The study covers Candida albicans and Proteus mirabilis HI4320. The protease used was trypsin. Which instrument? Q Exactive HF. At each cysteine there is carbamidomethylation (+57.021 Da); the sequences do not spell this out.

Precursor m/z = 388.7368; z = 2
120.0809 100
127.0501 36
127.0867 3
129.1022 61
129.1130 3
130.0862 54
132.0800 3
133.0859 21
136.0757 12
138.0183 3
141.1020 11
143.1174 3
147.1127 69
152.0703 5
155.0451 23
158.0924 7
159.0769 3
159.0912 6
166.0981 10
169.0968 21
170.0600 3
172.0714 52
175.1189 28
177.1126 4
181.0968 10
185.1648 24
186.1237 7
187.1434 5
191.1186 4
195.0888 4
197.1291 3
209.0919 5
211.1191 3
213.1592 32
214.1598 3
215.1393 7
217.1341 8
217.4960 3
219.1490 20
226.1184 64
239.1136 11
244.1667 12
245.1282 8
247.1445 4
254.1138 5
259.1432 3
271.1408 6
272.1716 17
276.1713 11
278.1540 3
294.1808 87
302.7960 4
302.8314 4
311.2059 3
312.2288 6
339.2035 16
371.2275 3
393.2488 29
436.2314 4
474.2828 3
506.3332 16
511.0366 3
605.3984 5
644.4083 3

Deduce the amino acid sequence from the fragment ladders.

At charge 2+, a precursor m/z of 388.7368 gives a neutral mass of 775.459 Da.

Series: y; read from: C-terminus; start: water plus a proton (19.018):
y1 147.1127: +128.0949 = K
y2 294.1808: +147.0681 = F
y3 393.2488: +99.0680 = V
y4 506.3332: +113.0844 = L/I
y5 605.3984: +99.0652 = V
From the final y ion to the whole peptide (MH+): 171.07 = perhaps G + N (order unknown)

b fragments, read from the N-terminus, starting with one proton (1.007):
b2 172.0714: +171.0641 = perhaps G + N (order unknown)
b3 271.1408: +99.0694 = V

Result: <171.0641>VLVFK, incomplete where a mass is shown. L stands for leucine or isoleucine, which have the same mass.

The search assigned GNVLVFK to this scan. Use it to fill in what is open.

171.0641 = GN (calculated 171.064)
The whole peptide comes to 775.459 Da, against 775.459 measured.

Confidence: confident, 99%
Fragment matches: 120.0809 immonium F, 129.1022 y1-H2O, 130.0862 y1-NH3, 147.1127 y1, 155.0451 b2-NH3, 172.0714 b2, 185.1648 int. VL-CO, 213.1592 int. VL, 219.1490 int. VF-CO, 247.1445 int. VF, 254.1138 b3-NH3, 271.1408 b3, 276.1713 y2-H2O, 294.1808 y2, 312.2288 int. VLV, 393.2488 y3, 506.3332 y4, 605.3984 y5